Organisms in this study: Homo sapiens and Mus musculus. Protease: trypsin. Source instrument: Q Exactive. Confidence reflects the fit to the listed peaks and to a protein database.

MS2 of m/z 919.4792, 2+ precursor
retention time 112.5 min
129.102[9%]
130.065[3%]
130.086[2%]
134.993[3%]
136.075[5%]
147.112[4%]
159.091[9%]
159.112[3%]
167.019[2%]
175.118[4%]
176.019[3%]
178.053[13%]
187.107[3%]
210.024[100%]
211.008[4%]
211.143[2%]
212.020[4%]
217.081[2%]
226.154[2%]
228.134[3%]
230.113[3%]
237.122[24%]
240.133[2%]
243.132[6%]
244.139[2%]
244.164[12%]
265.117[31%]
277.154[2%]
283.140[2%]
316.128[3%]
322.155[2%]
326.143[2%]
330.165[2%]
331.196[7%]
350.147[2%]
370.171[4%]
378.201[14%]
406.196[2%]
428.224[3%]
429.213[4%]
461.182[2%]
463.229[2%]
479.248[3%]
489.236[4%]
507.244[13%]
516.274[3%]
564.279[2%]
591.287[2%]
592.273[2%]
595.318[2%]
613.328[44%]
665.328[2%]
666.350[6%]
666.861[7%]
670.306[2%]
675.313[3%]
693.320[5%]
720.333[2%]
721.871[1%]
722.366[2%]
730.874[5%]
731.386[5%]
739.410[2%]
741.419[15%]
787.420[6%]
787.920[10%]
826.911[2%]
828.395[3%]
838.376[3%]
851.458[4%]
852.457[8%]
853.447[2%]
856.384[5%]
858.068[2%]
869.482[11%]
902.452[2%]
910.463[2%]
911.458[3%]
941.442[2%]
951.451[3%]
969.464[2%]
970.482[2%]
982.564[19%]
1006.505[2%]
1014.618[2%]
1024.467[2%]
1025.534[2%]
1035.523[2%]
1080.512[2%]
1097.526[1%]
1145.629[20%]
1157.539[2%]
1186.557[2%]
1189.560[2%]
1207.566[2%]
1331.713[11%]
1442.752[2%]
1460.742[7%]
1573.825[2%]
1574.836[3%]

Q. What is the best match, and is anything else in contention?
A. TYLEWYLQKPGQSPK 0.99

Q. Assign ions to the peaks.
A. {"613.328": "y6", "265.117": "b2", "237.122": "a2", "1145.629": "y10", "982.564": "y9", "741.419": "y7", "378.201": "b3", "507.244": "b4", "244.164": "y2", "1331.713": "y11", "869.482": "y8", "787.920": "y13²⁺ isotope", "159.091": "imm. W", "129.102": "y1-H2O", "852.457": "y8-NH3", "331.196": "y3", "1460.742": "y12", "666.350": "y11²⁺", "243.132": "int LE", "787.420": "y13²⁺", "136.075": "imm. Y", "693.320": "b5", "730.874": "y12²⁺", "856.384": "b6", "147.112": "y1", "489.236": "b4-H2O", "370.171": "int PGQS", "851.458": "y8-H2O", "429.213": "int LEW", "316.128": "int EW", "675.313": "b5-H2O", "838.376": "b6-H2O", "951.451": "b7-H2O", "1574.836": "y13 isotope", "479.248": "a4", "516.274": "y5", "910.463": "precursor-H2O²⁺", "406.196": "int YLE", "969.464": "b7", "277.154": "int YL", "1080.512": "b8-NH3", "322.155": "int WY-CO", "591.287": "int WYLQ", "722.366": "y12-NH3²⁺", "592.273": "int YLEW", "1442.752": "y12-H2O", "1573.825": "y13", "350.147": "int WY", "463.229": "int WYL", "665.328": "a5", "283.140": "int PGQ", "595.318": "y6-H2O", "226.154": "y2-H2O", "130.086": "y1-NH3", "1097.526": "b8", "721.871": "y12-H2O²⁺"}

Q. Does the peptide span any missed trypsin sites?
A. None present.

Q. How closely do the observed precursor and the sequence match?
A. Using the theoretical m/z of 919.4778, one obtains an error of +1.5 ppm.